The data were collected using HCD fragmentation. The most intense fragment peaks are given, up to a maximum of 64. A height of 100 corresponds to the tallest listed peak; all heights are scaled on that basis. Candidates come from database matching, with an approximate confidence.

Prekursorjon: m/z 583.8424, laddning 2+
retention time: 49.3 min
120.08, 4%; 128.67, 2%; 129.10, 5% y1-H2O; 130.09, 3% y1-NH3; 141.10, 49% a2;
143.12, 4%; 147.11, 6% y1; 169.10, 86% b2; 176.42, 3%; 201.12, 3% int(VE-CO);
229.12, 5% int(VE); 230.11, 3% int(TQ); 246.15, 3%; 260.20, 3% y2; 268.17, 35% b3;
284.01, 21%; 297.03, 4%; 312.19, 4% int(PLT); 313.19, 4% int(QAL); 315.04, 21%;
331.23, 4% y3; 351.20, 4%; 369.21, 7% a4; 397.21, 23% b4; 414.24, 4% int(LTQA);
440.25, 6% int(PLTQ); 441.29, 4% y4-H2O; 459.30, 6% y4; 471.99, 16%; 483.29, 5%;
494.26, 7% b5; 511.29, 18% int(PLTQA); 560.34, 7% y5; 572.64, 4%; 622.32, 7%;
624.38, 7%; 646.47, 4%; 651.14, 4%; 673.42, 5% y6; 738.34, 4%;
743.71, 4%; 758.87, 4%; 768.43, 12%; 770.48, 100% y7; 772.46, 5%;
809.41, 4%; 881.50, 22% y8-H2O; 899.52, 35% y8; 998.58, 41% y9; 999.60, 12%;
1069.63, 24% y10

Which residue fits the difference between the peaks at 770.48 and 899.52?
The separation is 129.04, consistent with glutamate (E) at residue mass 129.04.

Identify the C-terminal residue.
K = lysine.

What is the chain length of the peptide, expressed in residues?
A total of 11 residues.

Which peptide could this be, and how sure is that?
- PAVEPLTQALK: 99%

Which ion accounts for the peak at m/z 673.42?
m/z 673.42 represents y6, namely the last 6 residues (LTQALK), charge 1+.